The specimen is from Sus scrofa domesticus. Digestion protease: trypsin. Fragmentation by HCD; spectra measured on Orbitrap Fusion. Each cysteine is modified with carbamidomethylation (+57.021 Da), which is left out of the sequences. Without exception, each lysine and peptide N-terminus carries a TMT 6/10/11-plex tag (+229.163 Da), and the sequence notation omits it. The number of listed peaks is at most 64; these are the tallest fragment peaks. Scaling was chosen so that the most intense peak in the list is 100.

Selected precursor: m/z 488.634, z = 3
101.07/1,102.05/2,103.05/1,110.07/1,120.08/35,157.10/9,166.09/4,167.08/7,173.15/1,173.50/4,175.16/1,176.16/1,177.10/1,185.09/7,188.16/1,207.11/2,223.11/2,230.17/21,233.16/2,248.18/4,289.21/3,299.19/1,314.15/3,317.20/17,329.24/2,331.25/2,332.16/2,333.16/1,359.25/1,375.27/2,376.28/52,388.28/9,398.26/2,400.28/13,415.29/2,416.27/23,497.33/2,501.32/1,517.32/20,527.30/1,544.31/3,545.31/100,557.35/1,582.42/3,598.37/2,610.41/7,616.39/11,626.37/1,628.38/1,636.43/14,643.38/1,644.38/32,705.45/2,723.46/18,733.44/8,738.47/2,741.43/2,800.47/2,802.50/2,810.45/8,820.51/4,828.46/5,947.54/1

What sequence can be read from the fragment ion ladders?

A neutral mass of 1462.880 Da follows from the precursor at m/z 488.634 with charge 3+.

From a start of water plus a proton (19.018), the y ions read from the C-terminal end:
y1 376.28: +357.26 = K(+229.16)
y3 636.43: +260.15 = maybe F + L/I; order not shown
y4 723.46: +87.03 = S
y5 820.51: +97.05 = P
MH+ exceeds the last y ion by 643.38, corresponding to an unread stretch

b ladder, starting at 1.007 for a proton, read from the N-terminus:
b1 317.20: +316.19 = S with the terminal +229.16
b2 416.27: +99.07 = V
b3 545.31: +129.04 = E
b4 644.38: +99.07 = V
b5 741.43: +97.05 = P
b6 828.46: +87.03 = S
(MH+ - H2O) less the final b ion: 617.42 = an unread stretch

These singly charged ions give only part of the sequence: SVEVPS{260.15}K.

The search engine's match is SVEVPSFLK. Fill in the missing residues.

260.15 Da is FL, whose residues add up to 260.152.
Total: 1462.880 Da calculated, 1462.880 Da from the precursor.

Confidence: firm
Fragment assignments: 102.05 Imm-E, 120.08 Imm-F, 157.10 PS-CO internal, 167.08 PS-H2O internal, 185.09 PS internal, 230.17 whole tag, 289.21 a1, 314.15 PSF-H2O internal, 317.20 b1, 332.16 PSF internal, 359.25 y1-NH3, 376.28 y1, 388.28 a2, 398.26 b2-H2O, 416.27 b2, 517.32 a3, 527.30 b3-H2O, 545.31 b3, 616.39 a4, 626.37 b4-H2O, 636.43 y3, 644.38 b4, 705.45 y4-H2O, 723.46 y4, 741.43 b5, 800.47 a6, 802.50 y5-H2O, 810.45 b6-H2O, 820.51 y5, 828.46 b6